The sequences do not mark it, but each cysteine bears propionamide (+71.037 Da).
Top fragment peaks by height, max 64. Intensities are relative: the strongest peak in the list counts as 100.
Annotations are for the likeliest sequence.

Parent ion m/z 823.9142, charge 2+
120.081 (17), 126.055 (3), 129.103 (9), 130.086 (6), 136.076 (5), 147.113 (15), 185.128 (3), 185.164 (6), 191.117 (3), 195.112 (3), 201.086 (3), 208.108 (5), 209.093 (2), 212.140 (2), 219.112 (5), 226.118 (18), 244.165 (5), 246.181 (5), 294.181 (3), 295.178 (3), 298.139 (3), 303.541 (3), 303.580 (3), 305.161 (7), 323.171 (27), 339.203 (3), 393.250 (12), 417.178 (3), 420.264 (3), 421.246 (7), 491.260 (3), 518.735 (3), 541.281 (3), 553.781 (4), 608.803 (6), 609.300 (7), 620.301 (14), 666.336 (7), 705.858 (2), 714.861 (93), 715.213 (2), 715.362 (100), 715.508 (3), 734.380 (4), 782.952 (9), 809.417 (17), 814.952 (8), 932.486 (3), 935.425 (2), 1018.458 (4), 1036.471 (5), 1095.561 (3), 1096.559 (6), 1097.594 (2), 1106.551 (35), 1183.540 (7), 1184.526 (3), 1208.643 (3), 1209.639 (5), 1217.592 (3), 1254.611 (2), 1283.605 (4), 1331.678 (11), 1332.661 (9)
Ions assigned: 147.113 y1, 246.181 y2, 393.250 y3, 809.417 y6, 1106.551 y9, 553.781 y9^2+, 1331.678 y11, 666.336 y11^2+, 714.861 y12^2+, 219.112 b2, 541.281 b5, 129.103 y1-H2O, 130.086 y1-NH3, 1217.592 y10-NH3, 608.803 y10-H2O^2+, 609.300 y10-NH3^2+, 705.858 y12-H2O^2+, 191.117 a2, 195.112 int. PP, 201.086 int. AE, 226.118 int. PQ, 298.139 int. PAE, 323.171 int. PPQ, 417.178 int. PW[Dioxidation]T, 491.260 int. PPQPA, 620.301 int. PPQPAE, 120.081 immonium F, 715.362 y12^2+ iso1
Suggested sequence: FAPPQPAEPW[Dioxidation]TFVK
Probability: 85%
Modifications: dioxidation on W10
Precursor error: -0.1 ppm
Backbone bonds with an ion: 7 of 13
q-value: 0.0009
Order not shown by the fragments: F1-A2, P4-Q5, P6-E8, P9-T11

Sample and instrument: Sample source (organism): Bos taurus. Recorded for this sample: strain: German Holstein; material: kidney cortex and medulla; medium: total mixed ration, 15% crude protein. Cleavage enzyme: trypsin. The peptides were measured on Q Exactive HF.